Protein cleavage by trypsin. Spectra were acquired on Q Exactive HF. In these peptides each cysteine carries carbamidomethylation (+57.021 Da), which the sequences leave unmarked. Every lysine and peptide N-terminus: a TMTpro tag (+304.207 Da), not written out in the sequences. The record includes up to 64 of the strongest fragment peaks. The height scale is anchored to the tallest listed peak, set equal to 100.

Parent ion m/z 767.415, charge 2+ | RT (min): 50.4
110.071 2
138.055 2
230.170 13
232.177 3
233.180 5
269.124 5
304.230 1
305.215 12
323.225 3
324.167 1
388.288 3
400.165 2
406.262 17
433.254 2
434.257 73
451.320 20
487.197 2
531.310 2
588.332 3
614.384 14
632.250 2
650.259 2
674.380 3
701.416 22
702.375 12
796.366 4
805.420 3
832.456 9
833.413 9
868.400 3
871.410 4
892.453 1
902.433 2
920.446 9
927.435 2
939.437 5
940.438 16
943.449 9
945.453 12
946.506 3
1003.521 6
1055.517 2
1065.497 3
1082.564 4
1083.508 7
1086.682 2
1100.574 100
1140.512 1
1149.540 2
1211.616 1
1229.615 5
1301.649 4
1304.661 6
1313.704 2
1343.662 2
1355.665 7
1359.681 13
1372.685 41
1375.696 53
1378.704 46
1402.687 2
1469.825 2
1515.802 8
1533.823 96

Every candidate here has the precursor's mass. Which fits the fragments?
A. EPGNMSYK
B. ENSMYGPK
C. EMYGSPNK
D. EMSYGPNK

Candidate A. Ion types: b and y; matched: 14 for A, 4 for B, 4 for C and 4 for D.

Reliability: 0.99
Matched peaks:
ion	m/z
y1 +K	451.320
y2 +Y	614.384
y3 +S	701.416
y4 +M	832.456
y5 +N	946.506
y6 +G	1003.521
y7 +P	1100.574
b1 +E	434.257
b2 +P	531.310
b3 +G	588.332
b4 +N	702.375
b5 +M	833.413
b6 +S	920.446
b7 +Y	1083.508
y7-H2O	1082.564
b6-H2O	902.433
b7-H2O	1065.497
a1	406.262
a4	674.380
a5	805.420
a6	892.453
a7	1055.517
p	1533.823
int(PGN)	269.124
int(PGNM)	400.165
int(PGNMS)	487.197
int(PGNMSY)	650.259
whole tag	305.215